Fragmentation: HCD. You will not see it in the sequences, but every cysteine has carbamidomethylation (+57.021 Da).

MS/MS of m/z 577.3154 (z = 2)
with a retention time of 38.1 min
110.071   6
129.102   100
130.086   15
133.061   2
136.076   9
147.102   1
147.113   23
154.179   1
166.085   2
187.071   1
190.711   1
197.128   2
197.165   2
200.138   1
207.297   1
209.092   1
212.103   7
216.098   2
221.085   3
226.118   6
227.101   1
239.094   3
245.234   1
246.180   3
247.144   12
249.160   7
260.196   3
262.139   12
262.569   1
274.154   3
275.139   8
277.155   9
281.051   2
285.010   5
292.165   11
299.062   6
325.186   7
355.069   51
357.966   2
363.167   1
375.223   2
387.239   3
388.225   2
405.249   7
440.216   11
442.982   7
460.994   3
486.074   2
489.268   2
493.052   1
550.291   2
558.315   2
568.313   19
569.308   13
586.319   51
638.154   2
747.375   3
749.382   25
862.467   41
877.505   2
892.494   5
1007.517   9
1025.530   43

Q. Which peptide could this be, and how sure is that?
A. KYLYPNIDK (confidence 0.99)

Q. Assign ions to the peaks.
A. y1-H2O+ 129.102, y5+ 586.319, y8+ 1025.530, y7+ 862.467, y6+ 749.382, y1+ 147.113, b4+ 568.313, y1-NH3+ 130.086, y2+ 262.139, b2+ 292.165, internal-YLY 440.216, internal-YL 277.155, Y immonium 136.076, b8+ 1007.517, b2-NH3+ 275.139, b3+ 405.249, internal-PN 212.103, internal-YL-CO 249.160, internal-PNI 325.186, b7+ 892.494, b3-H2O+ 387.239, b2-H2O+ 274.154, y4+ 489.268, b3-NH3+ 388.225, y3+ 375.223

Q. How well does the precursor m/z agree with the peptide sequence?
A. Using the theoretical m/z of 577.3162, one obtains an error of -1.4 ppm.

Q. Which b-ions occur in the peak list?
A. b2, b3, b4, b7 and b8.